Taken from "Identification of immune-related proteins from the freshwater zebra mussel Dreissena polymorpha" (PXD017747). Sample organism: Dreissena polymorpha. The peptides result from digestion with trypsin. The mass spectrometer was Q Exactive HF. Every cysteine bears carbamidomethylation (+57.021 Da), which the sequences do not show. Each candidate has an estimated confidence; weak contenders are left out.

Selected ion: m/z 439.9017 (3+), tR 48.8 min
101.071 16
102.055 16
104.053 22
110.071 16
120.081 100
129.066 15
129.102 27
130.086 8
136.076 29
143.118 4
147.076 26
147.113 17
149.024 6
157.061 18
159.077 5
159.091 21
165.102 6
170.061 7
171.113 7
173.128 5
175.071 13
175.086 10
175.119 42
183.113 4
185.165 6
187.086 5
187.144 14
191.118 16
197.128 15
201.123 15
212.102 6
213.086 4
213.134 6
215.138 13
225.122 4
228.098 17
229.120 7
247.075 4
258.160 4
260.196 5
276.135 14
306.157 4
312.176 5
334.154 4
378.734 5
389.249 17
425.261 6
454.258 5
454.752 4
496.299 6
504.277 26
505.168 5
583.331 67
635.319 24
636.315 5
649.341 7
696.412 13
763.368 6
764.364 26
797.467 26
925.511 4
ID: SSAFQTISALHR, probability 0.99
Error: -0.3 ppm; Share of listed intensity explained: 55%; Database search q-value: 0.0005; Source protein: Myosin heavy chain (DPMN_182601, A0A9D4I5J7); Protein positions: 640-651; Taxon: Dreissena polymorpha; Measured neutral mass: 1316.683 Da; Stretches of unproven order: A3-F4
Identified fragments: [(175.119, "y1"), (312.176, "y2"), (425.261, "y3"), (213.134, "y3²⁺"), (496.299, "y4"), (583.331, "y5"), (696.412, "y6"), (797.467, "y7"), (925.511, "y8"), (175.071, "b2"), (454.258, "y8-H2O²⁺"), (454.752, "y8-NH3²⁺"), (157.061, "b2-H2O"), (228.098, "b3-H2O"), (147.076, "a2"), (159.077, "int(SA)"), (173.128, "int(IS-CO)"), (183.113, "int(IS-H2O)"), (187.144, "int(TI-CO)"), (197.128, "int(TI-H2O)"), (201.123, "int(IS)"), (215.138, "int(TI)"), (276.135, "int(FQ)"), (101.071, "imm(Q)"), (110.071, "imm(H)"), (120.081, "imm(F)")]